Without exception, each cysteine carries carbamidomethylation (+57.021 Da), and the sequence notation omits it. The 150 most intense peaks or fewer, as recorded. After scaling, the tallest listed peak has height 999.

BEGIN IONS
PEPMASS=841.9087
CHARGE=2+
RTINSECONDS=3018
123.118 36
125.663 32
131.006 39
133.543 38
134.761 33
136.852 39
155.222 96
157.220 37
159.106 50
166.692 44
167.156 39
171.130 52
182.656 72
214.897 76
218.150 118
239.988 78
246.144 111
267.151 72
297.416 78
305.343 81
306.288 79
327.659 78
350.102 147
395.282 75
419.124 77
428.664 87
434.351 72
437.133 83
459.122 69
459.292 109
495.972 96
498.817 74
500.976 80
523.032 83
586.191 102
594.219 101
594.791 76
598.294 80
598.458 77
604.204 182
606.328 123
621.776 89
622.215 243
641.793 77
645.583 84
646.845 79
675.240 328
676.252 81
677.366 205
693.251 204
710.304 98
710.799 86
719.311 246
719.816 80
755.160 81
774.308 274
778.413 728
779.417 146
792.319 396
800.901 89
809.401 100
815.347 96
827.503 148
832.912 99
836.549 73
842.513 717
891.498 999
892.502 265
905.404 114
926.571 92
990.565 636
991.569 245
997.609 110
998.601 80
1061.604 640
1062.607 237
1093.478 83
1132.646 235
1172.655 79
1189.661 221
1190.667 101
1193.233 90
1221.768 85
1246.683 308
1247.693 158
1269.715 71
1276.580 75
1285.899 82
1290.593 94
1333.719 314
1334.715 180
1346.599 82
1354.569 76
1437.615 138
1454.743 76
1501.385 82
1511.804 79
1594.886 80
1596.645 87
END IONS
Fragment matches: 218.150 = y2 +AK; 459.292 = y5 +GAI; 606.328 = y6 +M[Oxidation]; 677.366 = y7 +A; 778.413 = y8 +T; 891.498 = y9 +I; 990.565 = y10 +V; 1061.604 = y11 +A; 1132.646 = y12 +A; 1189.661 = y13 +G; 1246.683 = y14 +G; 1333.719 = y15 +S; 350.102 = b3 +SDM[Oxidation]; 437.133 = b4 +S; 622.215 = b7 +GGA; 693.251 = b8 +A; 792.319 = b9 +V; 905.404 = b10 +I; 827.503 = y9-CH4SO; 926.571 = y10-CH4SO; 997.609 = y11-CH4SO; 1269.715 = y15-CH4SO; 419.124 = b4-H2O; 604.204 = b7-H2O; 675.240 = b8-H2O; 774.308 = b9-H2O; 594.219 = a7; 779.417 = y8 isotope; 892.502 = y9 isotope; 991.569 = y10 isotope; 1062.607 = y11 isotope; 1190.667 = y13 isotope; 1247.693 = y14 isotope; 1334.715 = y15 isotope
ID: SDM[Oxidation]SGGAAVITAM[Oxidation]GAIAK 0.95
Elemental formula: C68H119N19O26S2; Explained intensity: 60%; Bond coverage: 12 of 17; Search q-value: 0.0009; Protein match: Probable cytosol aminopeptidase (pepA, A0A916NZ26); Protein positions: 285-302; Species: Dehalococcoides mccartyi; Neutral mass: 1681.803 Da

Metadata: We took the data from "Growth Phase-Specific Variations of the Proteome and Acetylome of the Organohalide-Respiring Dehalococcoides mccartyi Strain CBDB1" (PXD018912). This sample is of Dehalococcoides mccartyi CBDB1 origin. Experimental condition: strain: CBDB1; material: cells; medium: carbonate-buffered synthetic medium with acetate, hydrogen and 1,2,3-trichlorobenzene. Enzyme used for proteolysis: trypsin.